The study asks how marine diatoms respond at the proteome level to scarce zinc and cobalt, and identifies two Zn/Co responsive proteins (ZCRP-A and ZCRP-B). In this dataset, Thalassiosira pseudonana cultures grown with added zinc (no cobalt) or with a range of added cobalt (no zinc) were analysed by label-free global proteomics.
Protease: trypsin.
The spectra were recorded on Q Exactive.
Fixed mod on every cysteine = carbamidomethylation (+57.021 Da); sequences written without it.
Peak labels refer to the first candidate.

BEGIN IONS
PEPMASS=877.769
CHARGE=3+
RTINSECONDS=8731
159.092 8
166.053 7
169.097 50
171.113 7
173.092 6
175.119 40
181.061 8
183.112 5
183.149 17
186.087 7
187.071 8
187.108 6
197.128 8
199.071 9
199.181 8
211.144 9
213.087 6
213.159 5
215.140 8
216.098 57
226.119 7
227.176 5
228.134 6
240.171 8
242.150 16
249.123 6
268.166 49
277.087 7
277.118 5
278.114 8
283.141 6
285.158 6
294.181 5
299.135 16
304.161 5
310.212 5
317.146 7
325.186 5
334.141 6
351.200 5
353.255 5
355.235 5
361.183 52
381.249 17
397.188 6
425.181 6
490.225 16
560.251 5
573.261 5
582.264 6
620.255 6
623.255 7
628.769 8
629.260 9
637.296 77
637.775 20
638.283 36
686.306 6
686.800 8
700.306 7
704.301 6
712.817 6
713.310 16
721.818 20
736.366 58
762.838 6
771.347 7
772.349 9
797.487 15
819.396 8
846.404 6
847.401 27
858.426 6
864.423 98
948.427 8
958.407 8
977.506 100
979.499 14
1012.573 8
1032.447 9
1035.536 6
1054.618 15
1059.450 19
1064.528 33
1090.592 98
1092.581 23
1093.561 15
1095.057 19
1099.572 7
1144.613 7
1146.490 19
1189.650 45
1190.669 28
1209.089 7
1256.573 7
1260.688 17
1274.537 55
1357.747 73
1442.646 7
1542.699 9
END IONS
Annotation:
- y1, 175.119
- y2, 304.161
- y3, 361.183
- y4, 490.225
- y5, 637.296
- y6, 736.366
- y7, 864.423
- y8, 977.506
- y9, 1090.592
- y10, 1189.650
- y11, 1260.688
- y12, 1357.747
- b2, 216.098
- b3, 317.146
- b9, 1032.447
- b10, 1146.490
- b11, 1274.537
- b11²⁺, 637.775
- b12²⁺, 686.306
- b13, 1442.646
- b13²⁺, 721.818
- b14²⁺, 771.347
- y7-H2O, 846.404
- y7-NH3, 847.401
- b2-NH3, 199.071
- b3-H2O, 299.135
- b11-H2O²⁺, 628.769
- b11-NH3²⁺, 629.260
- b13-H2O²⁺, 712.817
- b13-NH3²⁺, 713.310
- b14-NH3²⁺, 762.838
- int(PA), 169.097
- int(AV), 171.113
- int(EG), 187.071
- int(LI-CO), 199.181
- int(VL), 213.159
- int(QP), 226.119
- int(LI), 227.176
- int(QV), 228.134
- int(IQ), 242.150
- int(TF), 249.123
- int(PAV), 268.166
- int(FE), 277.118
- int(FEG), 334.141
- int(LIQ), 355.235
- int(PAVL), 381.249
Assignment: SQTFSTHQDNQPAVLIQVFEGER, probability 99%
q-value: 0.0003
Residues whose order the peaks leave open: S1-Q2, F4-D9